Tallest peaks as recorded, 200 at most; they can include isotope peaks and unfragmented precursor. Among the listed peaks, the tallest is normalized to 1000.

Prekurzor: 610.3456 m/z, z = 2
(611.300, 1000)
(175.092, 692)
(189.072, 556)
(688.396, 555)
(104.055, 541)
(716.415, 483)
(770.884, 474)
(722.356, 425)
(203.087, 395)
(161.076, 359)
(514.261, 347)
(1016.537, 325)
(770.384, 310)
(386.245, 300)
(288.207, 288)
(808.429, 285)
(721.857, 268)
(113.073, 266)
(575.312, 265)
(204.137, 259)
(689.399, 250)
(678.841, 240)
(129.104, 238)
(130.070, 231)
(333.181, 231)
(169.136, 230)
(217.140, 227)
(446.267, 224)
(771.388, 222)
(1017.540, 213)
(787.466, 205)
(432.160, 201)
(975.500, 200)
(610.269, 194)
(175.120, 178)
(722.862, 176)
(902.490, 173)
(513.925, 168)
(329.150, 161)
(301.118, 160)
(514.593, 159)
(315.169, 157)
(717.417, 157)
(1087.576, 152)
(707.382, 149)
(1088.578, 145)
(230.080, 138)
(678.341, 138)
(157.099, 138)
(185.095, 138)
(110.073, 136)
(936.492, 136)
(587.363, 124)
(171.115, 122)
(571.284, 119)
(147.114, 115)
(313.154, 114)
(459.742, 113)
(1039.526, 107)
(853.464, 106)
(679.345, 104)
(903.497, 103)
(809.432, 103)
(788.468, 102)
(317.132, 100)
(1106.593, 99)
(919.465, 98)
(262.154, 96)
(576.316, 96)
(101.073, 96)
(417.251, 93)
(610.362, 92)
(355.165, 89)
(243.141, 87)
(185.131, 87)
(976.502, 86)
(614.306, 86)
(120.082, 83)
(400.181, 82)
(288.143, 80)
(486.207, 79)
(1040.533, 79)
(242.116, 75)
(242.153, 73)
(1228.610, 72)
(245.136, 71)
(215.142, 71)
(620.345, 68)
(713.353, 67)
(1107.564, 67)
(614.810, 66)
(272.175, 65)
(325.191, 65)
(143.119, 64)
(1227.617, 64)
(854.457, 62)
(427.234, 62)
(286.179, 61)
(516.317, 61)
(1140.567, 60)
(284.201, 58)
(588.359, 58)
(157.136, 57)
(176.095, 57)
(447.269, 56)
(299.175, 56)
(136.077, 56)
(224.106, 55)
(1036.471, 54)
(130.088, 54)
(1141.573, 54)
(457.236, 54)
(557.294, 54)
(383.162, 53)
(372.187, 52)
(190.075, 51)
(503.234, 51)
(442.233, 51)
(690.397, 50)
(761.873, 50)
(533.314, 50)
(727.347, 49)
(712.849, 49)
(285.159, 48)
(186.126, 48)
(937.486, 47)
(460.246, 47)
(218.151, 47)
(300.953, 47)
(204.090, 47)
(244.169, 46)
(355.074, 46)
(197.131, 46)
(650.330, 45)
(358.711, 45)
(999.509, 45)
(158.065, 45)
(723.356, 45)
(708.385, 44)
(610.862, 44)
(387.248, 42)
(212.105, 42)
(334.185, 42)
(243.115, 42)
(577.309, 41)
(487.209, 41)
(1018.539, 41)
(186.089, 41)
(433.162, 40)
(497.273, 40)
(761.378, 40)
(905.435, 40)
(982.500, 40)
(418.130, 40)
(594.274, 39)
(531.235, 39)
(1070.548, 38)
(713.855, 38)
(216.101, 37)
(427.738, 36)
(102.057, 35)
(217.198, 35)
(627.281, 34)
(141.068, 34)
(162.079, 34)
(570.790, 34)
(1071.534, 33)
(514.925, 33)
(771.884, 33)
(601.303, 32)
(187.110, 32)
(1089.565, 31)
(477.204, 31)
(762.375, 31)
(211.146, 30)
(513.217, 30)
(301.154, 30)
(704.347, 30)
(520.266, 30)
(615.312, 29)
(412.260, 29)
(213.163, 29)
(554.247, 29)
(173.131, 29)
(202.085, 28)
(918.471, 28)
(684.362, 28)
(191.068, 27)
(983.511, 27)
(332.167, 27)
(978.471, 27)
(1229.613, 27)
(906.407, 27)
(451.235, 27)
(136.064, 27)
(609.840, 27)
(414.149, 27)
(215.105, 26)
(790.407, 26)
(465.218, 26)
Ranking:
1. IGIQTSSFPAAK, good
PTMs: none
Chemical formula: C55H90N14O17
Monoisotopic mass: 1218.6608 Da
Mass error: +13.0 ppm
Share of listed intensity explained: 11%
Cleavages seen: 10 of 11
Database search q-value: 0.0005
Neutral mass: 1218.677 Da
Peaks accounted for:
101.073 imm. Q
120.082 imm. F
129.104 y1-H2O
130.088 y1-NH3
143.119 a2
147.114 y1
171.115 b2
218.151 y2
284.201 b3
386.245 y4
387.248 y4 13C
412.260 b4
459.742 y9-H2O++
460.246 y9-H2O++ 13C
533.314 y5
620.345 y6
707.382 y7
708.385 y7 13C
808.429 y8
809.432 y8 13C
918.471 y9-H2O
919.465 y9-NH3
936.492 y9
1089.565 y11-NH3
1106.593 y11

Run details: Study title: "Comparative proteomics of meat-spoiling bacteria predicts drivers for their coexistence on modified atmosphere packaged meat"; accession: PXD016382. Sample conditions: material: bacterial cells; medium: meat simulation medium; time: exponential growth phase. The sample was digested using trypsin. Which instrument and fragmentation? Q Exactive HF-X and HCD.